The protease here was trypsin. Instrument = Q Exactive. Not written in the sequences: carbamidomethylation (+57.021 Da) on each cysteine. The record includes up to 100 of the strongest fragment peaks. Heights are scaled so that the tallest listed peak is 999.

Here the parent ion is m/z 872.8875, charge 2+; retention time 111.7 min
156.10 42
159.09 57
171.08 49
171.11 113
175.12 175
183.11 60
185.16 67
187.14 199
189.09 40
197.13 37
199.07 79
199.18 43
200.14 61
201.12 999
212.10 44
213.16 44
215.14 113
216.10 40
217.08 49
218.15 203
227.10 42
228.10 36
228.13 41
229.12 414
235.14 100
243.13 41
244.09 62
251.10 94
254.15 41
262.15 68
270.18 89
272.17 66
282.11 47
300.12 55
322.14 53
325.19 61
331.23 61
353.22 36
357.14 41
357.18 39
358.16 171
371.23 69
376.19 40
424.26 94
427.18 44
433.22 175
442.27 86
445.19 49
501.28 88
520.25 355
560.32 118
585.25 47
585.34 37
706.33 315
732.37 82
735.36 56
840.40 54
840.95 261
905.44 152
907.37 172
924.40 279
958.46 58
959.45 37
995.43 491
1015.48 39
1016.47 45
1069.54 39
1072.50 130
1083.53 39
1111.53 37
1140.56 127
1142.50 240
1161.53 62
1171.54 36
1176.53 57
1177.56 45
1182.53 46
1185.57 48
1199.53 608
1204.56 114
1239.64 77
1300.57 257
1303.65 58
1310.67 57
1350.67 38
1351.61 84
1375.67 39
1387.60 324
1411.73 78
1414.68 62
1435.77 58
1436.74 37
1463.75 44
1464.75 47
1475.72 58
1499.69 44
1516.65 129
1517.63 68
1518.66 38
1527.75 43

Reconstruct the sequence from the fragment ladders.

The uncharged mass of the precursor at m/z 872.8875 (2+) is 1743.760 Da.

y series, read from the C-terminus, beginning at water plus a proton (19.018):
y1 175.12: +156.10 = R
y2 262.15: +87.03 = S
y3 376.19: +114.04 = N
y4 433.22: +57.03 = G
y5 520.25: +87.03 = S
y6 706.33: +186.08 = W
y(n) 924.40: +218.07 = possibly A + M(+15.99), or M + S
y(n) 995.43: +71.03 = A
y(n) 1142.50: +147.07 = F
y(n) 1199.53: +57.03 = G
y(n) 1300.57: +101.04 = T
y(n) 1387.60: +87.03 = S
y(n) 1516.65: +129.05 = E
From: last y ion; to: whole peptide (MH+); difference: 228.12 = possibly D + L/I, or E + V

For the b series, read from the N-terminus and start from a proton (1.007):
b2 229.12: +228.11 = possibly D + L/I, or E + V, or M + P
b3 358.16: +129.04 = E
b4 445.19: +87.03 = S

From these steps alone: [gap 228.11]ESTGFA[gap 218.07]WSGNSR.

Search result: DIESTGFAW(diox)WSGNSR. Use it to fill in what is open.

228.11 = DI (calculated 228.111)
218.07 = W(diox) (calculated 218.069)
The whole peptide comes to 1743.749 Da, against 1743.760 measured.

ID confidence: 90%
Ions assigned: imm W at 159.09; internal-ST-18 at 171.08; y1 at 175.12; internal-ST at 189.09; internal-ES-18 at 199.07; a2 at 201.12; internal-IE-28 at 215.14; internal-ES at 217.08; b2 at 229.12; internal-IE at 243.13; y2 at 262.15; b3 at 358.16; y3 at 376.19; b4-18 at 427.18; y4 at 433.22; b4 at 445.19; y5 at 520.25; b6-18 at 585.25; y6 at 706.33; y7-17 at 907.37; y7 at 924.40; y8 at 995.43; y9 at 1142.50; y10 at 1199.53; y11 at 1300.57; y12 at 1387.60; y13 at 1516.65